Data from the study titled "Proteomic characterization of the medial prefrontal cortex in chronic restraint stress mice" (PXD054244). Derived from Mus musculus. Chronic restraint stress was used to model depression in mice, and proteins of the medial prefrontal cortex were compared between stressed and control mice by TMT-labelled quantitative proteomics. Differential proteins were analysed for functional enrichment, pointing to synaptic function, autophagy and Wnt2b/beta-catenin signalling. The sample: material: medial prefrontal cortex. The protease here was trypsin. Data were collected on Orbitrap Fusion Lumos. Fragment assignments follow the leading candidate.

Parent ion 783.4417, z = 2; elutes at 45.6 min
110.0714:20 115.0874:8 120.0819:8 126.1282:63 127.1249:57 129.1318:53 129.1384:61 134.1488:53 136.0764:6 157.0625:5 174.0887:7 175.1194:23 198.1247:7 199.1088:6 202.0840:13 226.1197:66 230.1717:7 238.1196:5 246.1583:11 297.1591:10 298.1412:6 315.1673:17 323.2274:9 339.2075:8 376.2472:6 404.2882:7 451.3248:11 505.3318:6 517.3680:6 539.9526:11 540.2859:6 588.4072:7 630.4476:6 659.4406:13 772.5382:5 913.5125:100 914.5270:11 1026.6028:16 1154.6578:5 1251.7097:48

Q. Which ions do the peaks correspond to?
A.
913.5125: y8+
1251.7097: y11+
175.1194: y1+
315.1673: b3+
1026.6028: y9+
202.0840: b2+
246.1583: y2+
297.1591: b3-H2O+
174.0887: a2+
540.2859: b5+
298.1412: b3-NH3+
1154.6578: y10+

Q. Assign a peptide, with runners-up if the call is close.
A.
1) NSLPQIPTLNLEAR, probability 99%

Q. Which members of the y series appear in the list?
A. y1, y2, y8, y9, y10 and y11.

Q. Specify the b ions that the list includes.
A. b2, b3 and b5.

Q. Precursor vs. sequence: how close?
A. Compared with the calculated m/z (783.4359), the error amounts to +7.4 ppm.